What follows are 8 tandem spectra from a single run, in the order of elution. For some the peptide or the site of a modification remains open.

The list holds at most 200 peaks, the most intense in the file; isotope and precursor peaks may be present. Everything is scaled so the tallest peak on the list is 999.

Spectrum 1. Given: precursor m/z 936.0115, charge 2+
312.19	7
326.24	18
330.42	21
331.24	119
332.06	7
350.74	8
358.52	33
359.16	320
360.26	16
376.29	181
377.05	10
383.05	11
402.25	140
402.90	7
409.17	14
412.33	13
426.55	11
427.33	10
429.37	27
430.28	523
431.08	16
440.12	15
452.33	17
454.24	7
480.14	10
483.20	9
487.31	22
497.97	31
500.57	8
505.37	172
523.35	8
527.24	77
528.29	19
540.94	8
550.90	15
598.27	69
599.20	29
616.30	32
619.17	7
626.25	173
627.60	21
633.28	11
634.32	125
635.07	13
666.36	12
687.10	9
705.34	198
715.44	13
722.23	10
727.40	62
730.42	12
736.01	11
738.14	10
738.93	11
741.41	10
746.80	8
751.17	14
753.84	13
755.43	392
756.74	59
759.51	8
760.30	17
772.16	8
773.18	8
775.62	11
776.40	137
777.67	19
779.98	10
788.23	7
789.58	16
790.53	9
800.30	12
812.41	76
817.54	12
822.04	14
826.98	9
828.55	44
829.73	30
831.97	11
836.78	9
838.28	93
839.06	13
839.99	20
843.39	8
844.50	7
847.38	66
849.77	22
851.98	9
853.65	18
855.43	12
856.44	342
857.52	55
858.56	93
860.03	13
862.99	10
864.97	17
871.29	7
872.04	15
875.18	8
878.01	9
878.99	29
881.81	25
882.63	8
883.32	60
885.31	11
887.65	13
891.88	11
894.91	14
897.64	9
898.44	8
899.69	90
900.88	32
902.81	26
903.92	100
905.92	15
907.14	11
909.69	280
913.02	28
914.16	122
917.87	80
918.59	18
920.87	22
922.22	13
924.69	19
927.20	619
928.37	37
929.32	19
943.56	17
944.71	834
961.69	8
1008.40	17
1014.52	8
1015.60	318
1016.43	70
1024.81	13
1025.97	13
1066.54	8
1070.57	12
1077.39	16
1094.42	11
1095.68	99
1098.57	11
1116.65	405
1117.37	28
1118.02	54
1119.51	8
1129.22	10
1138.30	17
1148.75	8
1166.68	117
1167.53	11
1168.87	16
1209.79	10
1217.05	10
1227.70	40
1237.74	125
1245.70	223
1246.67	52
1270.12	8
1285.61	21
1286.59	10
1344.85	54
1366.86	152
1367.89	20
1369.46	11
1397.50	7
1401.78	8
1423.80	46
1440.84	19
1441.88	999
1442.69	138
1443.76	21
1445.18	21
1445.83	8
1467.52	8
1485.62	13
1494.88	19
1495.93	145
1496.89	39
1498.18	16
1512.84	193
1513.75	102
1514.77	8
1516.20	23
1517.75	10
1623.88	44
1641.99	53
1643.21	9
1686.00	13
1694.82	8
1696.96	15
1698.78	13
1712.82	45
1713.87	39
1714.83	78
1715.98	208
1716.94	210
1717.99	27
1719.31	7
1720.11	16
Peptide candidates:
  [TMT6plex]-EAPVETAPAAAEQ[Deamidated]K[TMT6plex]: confident
Mods: a TMT 6/10/11-plex tag on the N-terminus, deamidation on Q13 and a TMT 6/10/11-plex tag on K14
Chemical formula: C76[13C]8H137N17[15N]2O28
Intensity explained: 71%
Fragment annotation:
m/z 331.24: a1
m/z 359.16: b1
m/z 360.26: b1 M+1
m/z 376.29: y1
m/z 402.25: a2
m/z 430.28: b2
m/z 487.31: y2-H2O
m/z 505.37: y2
m/z 527.24: b3
m/z 528.29: b3 M+1
m/z 598.27: a4
m/z 616.30: y3-H2O
m/z 626.25: b4
m/z 634.32: y3
m/z 705.34: y4
m/z 727.40: a5
m/z 755.43: b5
m/z 776.40: y5
m/z 828.55: a6
m/z 847.38: y6
m/z 856.44: b6
m/z 857.52: b6 M+1
m/z 909.69: b7-H2O
m/z 927.20: precursor-H2O++
m/z 944.71: y7
m/z 1015.60: y8
m/z 1016.43: y8 M+1
m/z 1095.68: b9
m/z 1116.65: y9
m/z 1166.68: b10
m/z 1167.53: b10 M+1
m/z 1227.70: y10-H2O
m/z 1237.74: b11
m/z 1245.70: y10
m/z 1246.67: y10 M+1
m/z 1344.85: y11
m/z 1366.86: b12
m/z 1367.89: b12 M+1
m/z 1423.80: y12-H2O
m/z 1441.88: y12
m/z 1442.69: y12 M+1
m/z 1495.93: b13
m/z 1496.89: b13 M+1
m/z 1512.84: y13
m/z 1513.75: y13 M+1

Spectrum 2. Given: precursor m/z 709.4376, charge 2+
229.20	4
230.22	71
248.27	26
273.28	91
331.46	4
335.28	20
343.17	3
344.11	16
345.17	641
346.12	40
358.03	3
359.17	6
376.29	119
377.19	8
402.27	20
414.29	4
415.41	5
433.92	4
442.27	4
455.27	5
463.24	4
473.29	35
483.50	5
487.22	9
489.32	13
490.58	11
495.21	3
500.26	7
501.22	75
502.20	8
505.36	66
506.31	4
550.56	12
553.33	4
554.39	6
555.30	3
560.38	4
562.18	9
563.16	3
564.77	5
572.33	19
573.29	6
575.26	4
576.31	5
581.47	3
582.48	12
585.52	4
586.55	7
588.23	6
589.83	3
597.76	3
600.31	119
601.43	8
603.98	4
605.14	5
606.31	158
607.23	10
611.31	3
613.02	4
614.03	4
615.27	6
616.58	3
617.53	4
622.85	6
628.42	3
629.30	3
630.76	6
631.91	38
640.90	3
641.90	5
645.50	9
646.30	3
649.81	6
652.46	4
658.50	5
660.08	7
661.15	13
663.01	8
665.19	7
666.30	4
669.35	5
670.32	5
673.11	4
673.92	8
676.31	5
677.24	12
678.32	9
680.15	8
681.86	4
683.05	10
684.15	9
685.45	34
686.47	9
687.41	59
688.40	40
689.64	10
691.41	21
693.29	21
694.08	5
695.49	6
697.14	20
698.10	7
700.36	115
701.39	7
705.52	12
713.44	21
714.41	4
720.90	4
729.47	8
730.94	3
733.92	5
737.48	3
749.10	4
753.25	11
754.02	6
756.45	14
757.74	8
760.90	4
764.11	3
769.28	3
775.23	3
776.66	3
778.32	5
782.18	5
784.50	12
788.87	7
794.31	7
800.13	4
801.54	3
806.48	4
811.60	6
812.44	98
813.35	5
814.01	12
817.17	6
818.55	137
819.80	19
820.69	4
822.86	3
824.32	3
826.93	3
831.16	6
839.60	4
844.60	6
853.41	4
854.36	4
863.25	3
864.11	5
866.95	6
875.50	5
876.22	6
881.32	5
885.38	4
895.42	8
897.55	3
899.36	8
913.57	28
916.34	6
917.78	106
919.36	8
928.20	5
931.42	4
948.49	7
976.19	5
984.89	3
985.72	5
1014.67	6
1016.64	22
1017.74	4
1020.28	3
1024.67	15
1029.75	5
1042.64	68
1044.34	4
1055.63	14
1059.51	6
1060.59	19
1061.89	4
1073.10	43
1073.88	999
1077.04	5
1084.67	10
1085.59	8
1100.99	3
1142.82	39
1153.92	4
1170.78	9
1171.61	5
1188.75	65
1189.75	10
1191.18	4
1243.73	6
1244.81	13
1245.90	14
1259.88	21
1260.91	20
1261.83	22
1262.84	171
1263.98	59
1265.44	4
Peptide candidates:
  [TMT6plex]-N[Deamidated]GVVLVTEK[TMT6plex]: confident
Mods: a TMT 6/10/11-plex tag on the N-terminus, deamidation on N1 and a TMT 6/10/11-plex tag on K9
Chemical formula: C58[13C]8H114N12[15N]2O19
Intensity explained: 62%
Fragment annotation:
m/z 345.17: b1
m/z 376.29: y1
m/z 377.19: y1 M+1
m/z 473.29: a3
m/z 501.22: b3
m/z 502.20: b3 M+1
m/z 505.36: y2
m/z 506.31: y2 M+1
m/z 600.31: b4
m/z 601.43: b4 M+1
m/z 606.31: y3
m/z 607.23: y3 M+1
m/z 685.45: a5
m/z 687.41: y4-H2O
m/z 700.36: precursor-H2O++
m/z 713.44: b5
m/z 714.41: b5 M+1
m/z 812.44: b6
m/z 813.35: b6 M+1
m/z 818.55: y5
m/z 913.57: b7
m/z 917.78: y6
m/z 1016.64: y7
m/z 1017.74: y7 M+1
m/z 1042.64: b8
m/z 1073.88: y8

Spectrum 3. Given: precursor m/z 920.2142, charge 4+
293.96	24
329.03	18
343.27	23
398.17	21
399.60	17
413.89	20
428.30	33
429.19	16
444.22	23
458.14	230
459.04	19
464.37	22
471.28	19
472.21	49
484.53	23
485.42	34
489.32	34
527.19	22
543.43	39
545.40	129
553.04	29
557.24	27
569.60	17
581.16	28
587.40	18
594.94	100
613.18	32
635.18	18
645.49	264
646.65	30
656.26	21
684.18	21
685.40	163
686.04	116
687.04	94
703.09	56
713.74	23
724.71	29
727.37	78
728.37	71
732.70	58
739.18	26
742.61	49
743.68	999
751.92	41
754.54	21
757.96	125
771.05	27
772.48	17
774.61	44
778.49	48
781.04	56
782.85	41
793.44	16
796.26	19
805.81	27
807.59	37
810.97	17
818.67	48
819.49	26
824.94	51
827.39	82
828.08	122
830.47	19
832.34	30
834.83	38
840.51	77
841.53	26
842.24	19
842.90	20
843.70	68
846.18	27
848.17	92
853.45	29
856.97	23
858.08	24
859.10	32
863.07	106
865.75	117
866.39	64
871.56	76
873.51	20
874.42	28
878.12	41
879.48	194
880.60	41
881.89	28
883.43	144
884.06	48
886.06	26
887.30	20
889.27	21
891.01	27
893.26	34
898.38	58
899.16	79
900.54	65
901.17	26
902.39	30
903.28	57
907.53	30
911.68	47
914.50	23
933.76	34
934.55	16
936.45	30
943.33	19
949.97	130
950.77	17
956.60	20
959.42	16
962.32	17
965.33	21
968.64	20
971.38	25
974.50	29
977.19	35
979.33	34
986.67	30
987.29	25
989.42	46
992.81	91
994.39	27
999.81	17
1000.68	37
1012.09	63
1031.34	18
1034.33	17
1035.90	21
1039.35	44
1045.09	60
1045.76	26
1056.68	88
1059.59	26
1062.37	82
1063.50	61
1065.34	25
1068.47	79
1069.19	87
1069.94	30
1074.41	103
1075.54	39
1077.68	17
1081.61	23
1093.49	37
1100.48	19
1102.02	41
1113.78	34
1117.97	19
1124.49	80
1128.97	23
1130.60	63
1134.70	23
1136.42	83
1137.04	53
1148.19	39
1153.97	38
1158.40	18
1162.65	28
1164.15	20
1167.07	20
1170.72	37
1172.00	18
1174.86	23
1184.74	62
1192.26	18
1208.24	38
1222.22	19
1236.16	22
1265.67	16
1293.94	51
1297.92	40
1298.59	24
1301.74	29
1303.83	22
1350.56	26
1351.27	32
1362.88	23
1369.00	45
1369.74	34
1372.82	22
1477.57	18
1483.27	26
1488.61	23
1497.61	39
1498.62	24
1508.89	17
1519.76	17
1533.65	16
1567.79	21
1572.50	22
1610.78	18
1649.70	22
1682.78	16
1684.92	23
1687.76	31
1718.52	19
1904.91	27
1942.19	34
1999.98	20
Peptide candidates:
  [TMT6plex]-K[TMT6plex]APAAAGYTPVPASENADTSINNFQ[Deamidated]GTSPAAAE: tentative
  [TMT6plex]-K[TMT6plex]APAAAGYTPVPASEN[Deamidated]ADTSINNFQGTSPAAAE: doubtful
  [TMT6plex]-K[TMT6plex]APAAAGYTPVPASENADTSIN[Deamidated]NFQGTSPAAAE: doubtful
  [TMT6plex]-K[TMT6plex]APAAAGYTPVPASENADTSINN[Deamidated]FQGTSPAAAE: doubtful
The site of the modification is ambiguous.
Fragment annotation (first sequence):
m/z 458.14: y5
m/z 459.04: y5 M+1
m/z 545.40: y6
m/z 594.94: b8++
m/z 645.49: b9++
m/z 685.40: y8-H2O
m/z 743.68: b11++
m/z 827.39: b13++
m/z 832.34: y9
m/z 879.48: b5-H2O
m/z 968.64: b6
m/z 992.81: b16++
m/z 1093.49: y11
m/z 1136.42: b19++

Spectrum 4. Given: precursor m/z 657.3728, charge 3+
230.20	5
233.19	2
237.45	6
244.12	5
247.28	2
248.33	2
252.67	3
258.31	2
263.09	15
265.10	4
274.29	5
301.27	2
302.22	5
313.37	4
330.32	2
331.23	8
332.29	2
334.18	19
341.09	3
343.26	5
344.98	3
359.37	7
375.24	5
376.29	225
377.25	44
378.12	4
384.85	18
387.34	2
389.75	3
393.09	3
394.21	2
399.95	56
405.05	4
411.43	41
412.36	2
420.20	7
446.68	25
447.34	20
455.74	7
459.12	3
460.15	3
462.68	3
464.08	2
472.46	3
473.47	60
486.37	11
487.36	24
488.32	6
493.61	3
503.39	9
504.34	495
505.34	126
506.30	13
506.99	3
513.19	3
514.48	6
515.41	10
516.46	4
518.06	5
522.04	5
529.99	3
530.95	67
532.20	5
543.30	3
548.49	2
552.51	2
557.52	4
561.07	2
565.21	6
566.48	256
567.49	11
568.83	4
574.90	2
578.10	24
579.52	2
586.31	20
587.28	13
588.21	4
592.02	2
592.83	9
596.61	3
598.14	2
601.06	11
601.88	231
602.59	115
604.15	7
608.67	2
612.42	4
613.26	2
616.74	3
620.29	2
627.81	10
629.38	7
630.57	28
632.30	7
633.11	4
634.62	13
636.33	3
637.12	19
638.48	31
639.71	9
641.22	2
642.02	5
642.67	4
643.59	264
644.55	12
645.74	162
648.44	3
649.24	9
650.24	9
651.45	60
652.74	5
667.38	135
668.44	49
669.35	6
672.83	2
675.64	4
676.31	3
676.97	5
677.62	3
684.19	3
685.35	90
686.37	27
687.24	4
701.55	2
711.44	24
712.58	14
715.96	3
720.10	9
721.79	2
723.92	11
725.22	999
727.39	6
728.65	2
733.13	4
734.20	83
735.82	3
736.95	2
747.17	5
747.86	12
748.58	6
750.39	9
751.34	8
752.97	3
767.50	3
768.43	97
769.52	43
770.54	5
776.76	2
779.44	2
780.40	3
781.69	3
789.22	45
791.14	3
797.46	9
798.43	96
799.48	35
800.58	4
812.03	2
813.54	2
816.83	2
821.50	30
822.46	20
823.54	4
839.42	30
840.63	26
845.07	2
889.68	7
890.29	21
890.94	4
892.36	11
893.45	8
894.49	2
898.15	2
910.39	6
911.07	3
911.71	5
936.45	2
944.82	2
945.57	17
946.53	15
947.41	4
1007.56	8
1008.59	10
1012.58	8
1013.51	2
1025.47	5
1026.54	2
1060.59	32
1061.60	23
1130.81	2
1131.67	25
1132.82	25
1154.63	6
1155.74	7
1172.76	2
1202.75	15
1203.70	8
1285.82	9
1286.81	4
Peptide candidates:
  [TMT6plex]-AVN[Deamidated]AVLFDAATYQK[TMT6plex]: fairly confident
Mods: a TMT 6/10/11-plex tag on the N-terminus, deamidation on N3 and a TMT 6/10/11-plex tag on K14
Chemical formula: C85[13C]8H146N18[15N]2O26
Intensity explained: 69%
Fragment annotation:
m/z 376.29: y1
m/z 377.25: y1 M+1
m/z 473.47: b7++
m/z 504.34: y2
m/z 505.34: y2 M+1
m/z 530.95: b8++
m/z 566.48: b9++
m/z 601.88: b10++
m/z 643.59: y9++ or b11-H2O++
m/z 651.45: precursor-H2O+++
m/z 667.38: y3
m/z 685.35: b5
m/z 686.37: b5 M+1
m/z 725.22: b12-H2O++
m/z 734.20: b12++
m/z 768.43: y4
m/z 769.52: y4 M+1
m/z 798.43: b6
m/z 799.48: b6 M+1
m/z 821.50: y5-H2O
m/z 822.46: y5-H2O M+1
m/z 839.42: y5
m/z 1060.59: b8
m/z 1061.60: b8 M+1
m/z 1131.67: b9

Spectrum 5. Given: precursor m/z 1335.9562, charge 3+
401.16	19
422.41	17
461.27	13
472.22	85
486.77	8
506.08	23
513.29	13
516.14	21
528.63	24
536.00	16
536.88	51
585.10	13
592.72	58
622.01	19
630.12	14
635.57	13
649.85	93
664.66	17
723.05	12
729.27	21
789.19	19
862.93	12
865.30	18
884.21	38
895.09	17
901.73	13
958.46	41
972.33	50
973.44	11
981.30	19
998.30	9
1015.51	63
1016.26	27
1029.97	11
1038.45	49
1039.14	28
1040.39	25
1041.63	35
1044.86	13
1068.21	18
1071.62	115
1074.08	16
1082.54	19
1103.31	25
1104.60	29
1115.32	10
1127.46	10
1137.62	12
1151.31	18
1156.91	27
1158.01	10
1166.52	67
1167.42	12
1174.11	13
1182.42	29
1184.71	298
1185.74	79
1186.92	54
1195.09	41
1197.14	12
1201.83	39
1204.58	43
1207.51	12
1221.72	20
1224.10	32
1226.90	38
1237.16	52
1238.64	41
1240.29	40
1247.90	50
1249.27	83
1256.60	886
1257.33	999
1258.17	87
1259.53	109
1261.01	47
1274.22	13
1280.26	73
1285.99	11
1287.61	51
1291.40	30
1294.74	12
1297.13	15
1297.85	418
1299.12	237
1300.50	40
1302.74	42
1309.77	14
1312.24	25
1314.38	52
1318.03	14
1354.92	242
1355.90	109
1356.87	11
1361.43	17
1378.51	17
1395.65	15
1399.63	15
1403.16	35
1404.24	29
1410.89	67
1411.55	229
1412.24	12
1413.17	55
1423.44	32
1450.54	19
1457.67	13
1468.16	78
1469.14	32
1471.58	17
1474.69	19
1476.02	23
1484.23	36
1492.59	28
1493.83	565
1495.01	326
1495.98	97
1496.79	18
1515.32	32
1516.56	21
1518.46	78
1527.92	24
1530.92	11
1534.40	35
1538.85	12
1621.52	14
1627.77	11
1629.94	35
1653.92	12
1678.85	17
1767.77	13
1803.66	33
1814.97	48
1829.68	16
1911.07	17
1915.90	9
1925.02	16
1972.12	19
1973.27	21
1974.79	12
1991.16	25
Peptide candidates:
  [TMT6plex]-SQANNVEVIIPVPPDC[Carbamidomethyl]DSPDTEC[Carbamidomethyl]SIGSC[Carbamidomethyl]VYAPER selected as M+1: fairly confident
Mods: a TMT 6/10/11-plex tag on the N-terminus, carbamidomethylation on C16, carbamidomethylation on C23 and carbamidomethylation on C28
Chemical formula: C165[13C]4H267N44[15N]O61S3
Intensity explained: 42%
Fragment annotation:
m/z 472.22: y4
m/z 649.85: b10++
m/z 1038.45: y9
m/z 1071.62: b8
m/z 1184.71: b9
m/z 1185.74: b9 M+1
m/z 1238.64: y11
m/z 1256.60: y22++
m/z 1297.85: b10
m/z 1354.92: y24++
m/z 1411.55: y25++
m/z 1484.23: b25++
m/z 1493.83: b12
m/z 1495.01: b12 M+1

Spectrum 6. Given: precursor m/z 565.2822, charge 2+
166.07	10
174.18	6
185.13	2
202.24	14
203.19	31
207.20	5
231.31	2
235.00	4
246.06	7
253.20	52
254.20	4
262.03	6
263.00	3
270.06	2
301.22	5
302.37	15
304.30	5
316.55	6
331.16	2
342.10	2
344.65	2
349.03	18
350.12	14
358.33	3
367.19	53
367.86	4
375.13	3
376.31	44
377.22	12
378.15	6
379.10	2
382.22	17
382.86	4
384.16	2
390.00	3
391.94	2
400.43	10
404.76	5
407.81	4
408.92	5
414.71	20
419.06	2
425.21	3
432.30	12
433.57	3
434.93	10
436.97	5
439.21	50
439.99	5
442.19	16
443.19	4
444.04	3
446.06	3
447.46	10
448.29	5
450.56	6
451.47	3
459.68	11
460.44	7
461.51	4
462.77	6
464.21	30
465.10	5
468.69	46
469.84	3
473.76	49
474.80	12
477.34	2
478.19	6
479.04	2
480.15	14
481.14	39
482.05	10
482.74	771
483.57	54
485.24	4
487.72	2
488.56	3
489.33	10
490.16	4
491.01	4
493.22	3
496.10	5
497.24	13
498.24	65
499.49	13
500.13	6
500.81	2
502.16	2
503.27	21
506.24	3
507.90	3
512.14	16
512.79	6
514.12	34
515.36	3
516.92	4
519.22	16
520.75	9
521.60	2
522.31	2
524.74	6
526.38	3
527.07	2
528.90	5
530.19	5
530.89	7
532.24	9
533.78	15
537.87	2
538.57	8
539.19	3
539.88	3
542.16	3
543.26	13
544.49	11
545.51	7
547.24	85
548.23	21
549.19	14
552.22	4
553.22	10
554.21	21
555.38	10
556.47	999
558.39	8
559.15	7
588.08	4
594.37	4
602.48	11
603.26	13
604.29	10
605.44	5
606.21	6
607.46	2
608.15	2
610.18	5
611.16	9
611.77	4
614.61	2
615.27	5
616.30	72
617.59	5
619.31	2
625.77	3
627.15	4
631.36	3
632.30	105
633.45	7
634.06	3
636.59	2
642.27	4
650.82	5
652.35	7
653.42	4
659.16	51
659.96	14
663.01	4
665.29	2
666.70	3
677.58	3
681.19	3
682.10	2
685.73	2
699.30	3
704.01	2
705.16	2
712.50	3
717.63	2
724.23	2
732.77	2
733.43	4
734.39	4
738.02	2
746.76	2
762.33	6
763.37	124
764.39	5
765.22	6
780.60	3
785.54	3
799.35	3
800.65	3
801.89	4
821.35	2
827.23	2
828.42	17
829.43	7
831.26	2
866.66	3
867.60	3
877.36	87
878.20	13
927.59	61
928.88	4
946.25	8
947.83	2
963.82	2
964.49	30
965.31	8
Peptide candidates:
  [TMT6plex]-AM[Oxidation]AIMNSF: fairly confident
  [TMT6plex]-AMAIM[Oxidation]NSF: doubtful
The site of the modification is ambiguous.
Mods: a TMT 6/10/11-plex tag on the N-terminus and oxidation on M2
Chemical formula: C46[13C]4H81N10[15N]O14S2
Intensity explained: 40%
Fragment annotation (first sequence):
m/z 253.20: y2
m/z 367.19: y3
m/z 481.14: y4-NH3
m/z 482.05: y4-NH3 M+1
m/z 498.24: y4
m/z 556.47: precursor-H2O++
m/z 632.30: b4
m/z 633.45: b4 M+1
m/z 763.37: b5
m/z 764.39: b5 M+1
m/z 877.36: b6
m/z 878.20: b6 M+1
m/z 964.49: b7
m/z 965.31: b7 M+1

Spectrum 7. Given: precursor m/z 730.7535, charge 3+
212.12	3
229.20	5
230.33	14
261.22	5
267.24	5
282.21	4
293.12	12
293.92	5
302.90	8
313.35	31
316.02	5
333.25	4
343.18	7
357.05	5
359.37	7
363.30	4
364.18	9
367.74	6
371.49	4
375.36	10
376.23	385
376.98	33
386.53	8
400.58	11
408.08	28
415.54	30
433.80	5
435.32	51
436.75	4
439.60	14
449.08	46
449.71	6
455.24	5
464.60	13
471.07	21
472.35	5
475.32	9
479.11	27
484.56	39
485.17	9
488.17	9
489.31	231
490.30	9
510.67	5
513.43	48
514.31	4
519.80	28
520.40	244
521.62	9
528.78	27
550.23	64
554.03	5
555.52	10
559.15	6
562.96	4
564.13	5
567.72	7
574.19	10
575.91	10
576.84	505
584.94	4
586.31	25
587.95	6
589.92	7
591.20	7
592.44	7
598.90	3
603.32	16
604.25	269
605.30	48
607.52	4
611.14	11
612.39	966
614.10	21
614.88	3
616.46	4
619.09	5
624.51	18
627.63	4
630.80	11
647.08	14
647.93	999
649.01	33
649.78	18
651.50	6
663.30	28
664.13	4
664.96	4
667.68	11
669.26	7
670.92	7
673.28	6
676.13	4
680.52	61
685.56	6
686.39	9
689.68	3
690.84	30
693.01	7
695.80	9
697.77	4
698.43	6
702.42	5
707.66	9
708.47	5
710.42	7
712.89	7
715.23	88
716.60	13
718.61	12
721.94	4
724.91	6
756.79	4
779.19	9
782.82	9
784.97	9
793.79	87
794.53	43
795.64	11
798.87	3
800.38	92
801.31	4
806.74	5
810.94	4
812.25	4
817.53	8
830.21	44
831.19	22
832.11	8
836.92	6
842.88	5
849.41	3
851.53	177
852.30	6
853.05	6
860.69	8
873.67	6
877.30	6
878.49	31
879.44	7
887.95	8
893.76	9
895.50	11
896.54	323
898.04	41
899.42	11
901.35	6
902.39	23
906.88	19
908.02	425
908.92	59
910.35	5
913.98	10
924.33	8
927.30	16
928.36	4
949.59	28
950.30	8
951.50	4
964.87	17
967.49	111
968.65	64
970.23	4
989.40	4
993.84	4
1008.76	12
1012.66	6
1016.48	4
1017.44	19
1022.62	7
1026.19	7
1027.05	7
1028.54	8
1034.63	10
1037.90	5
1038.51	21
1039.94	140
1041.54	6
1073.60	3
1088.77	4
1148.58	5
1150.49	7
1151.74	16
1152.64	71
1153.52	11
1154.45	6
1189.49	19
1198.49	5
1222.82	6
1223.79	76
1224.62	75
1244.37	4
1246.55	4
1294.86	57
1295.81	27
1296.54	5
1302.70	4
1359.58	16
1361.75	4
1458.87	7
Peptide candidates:
  [TMT6plex]-LGITADPAALAAYEDLK[TMT6plex]: confident
Mods: a TMT 6/10/11-plex tag on the N-terminus and a TMT 6/10/11-plex tag on K17
Chemical formula: C94[13C]8H166N20[15N]2O30
Intensity explained: 38%
Fragment annotation:
m/z 376.23: y1
m/z 489.31: y2
m/z 490.30: y2 M+1
m/z 513.43: b3
m/z 514.31: b3 M+1
m/z 519.80: y7++
m/z 520.40: b9++
m/z 604.25: y3
m/z 605.30: y3 M+1
m/z 715.23: y4-H2O
m/z 793.79: b14++
m/z 800.38: b6
m/z 801.31: b6 M+1
m/z 851.53: b15++
m/z 878.49: y5-H2O
m/z 879.44: y5-H2O M+1
m/z 896.54: y5
m/z 908.02: b16++
m/z 949.59: y6-H2O
m/z 967.49: y6
m/z 1038.51: y7
m/z 1152.64: b10
m/z 1153.52: b10 M+1
m/z 1223.79: b11
m/z 1294.86: b12
m/z 1295.81: b12 M+1

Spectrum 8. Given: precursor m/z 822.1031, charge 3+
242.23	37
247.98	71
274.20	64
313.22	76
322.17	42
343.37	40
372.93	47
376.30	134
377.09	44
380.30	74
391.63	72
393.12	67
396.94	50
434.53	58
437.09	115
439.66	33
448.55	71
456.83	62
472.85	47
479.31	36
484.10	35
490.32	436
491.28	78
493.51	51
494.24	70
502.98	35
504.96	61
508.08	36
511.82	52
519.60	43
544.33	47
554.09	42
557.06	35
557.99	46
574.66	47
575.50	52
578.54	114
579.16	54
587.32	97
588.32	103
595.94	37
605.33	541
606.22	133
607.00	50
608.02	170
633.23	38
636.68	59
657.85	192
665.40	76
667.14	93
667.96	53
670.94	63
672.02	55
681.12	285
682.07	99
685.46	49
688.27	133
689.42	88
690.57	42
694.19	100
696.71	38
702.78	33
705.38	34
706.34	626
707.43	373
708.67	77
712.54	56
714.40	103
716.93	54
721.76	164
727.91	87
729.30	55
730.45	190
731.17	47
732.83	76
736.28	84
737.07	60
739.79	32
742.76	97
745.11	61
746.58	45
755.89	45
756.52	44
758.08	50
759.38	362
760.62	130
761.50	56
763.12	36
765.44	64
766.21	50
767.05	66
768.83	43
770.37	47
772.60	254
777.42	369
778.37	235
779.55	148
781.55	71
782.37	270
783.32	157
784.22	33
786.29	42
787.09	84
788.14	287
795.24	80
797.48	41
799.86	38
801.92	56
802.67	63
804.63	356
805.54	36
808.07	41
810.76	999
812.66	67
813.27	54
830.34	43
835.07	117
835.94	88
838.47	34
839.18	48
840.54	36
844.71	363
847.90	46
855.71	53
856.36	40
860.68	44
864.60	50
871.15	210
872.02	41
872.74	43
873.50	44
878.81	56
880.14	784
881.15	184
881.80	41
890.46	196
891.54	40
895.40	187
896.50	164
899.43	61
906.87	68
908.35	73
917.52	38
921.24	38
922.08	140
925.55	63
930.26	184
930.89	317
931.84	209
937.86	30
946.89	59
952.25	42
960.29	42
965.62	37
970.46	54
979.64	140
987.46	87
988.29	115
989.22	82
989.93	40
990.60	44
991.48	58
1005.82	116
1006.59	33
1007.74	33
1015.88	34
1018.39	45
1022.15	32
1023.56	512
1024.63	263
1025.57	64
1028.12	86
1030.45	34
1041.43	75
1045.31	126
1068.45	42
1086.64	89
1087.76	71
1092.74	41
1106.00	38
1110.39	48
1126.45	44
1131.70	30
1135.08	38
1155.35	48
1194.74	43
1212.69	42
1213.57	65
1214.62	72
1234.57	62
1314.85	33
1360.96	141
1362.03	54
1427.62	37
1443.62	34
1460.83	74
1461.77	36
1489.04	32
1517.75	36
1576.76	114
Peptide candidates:
  [TMT6plex]-YGQGFLQW[Trp->Kynurenin]FVDLATDNK[TMT6plex]: fairly confident
Mods: a TMT 6/10/11-plex tag on the N-terminus, oxidation to kynurenine on W8 and a TMT 6/10/11-plex tag on K17
Chemical formula: C109[13C]8H172N24[15N]2O32
Intensity explained: 41%
Fragment annotation:
m/z 376.30: y1
m/z 393.12: b1
m/z 490.32: y2
m/z 491.28: y2 M+1
m/z 587.32: y3-H2O
m/z 588.32: y3-NH3
m/z 605.33: y3
m/z 606.22: y3 M+1
m/z 681.12: b9++
m/z 688.27: y4-H2O
m/z 706.34: y4
m/z 707.43: y4 M+1
m/z 730.45: b10++
m/z 759.38: y5-H2O
m/z 777.42: y5
m/z 778.37: y5 M+1
m/z 782.37: b5
m/z 783.32: b5 M+1
m/z 788.14: b11++
m/z 844.71: b12++
m/z 871.15: b13-H2O++
m/z 880.14: b13++
m/z 890.46: y6
m/z 891.54: y6 M+1
m/z 895.40: b6
m/z 930.89: b14++
m/z 987.46: y7-H2O
m/z 988.29: b15++
m/z 1023.56: b7
m/z 1024.63: b7 M+1
m/z 1045.31: b16++
m/z 1213.57: b8

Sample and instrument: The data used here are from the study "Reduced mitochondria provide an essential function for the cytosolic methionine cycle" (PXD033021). Sample from Paratrimastix pyriformis. Sample details: material: cells; tmt channels: differential centrifugation subcellular fractions (LOPIT). The proteins underwent trypsin digestion. Data were collected with CID fragmentation on Orbitrap Fusion. Fragment masses are of low resolution, good to about 0.5 m/z.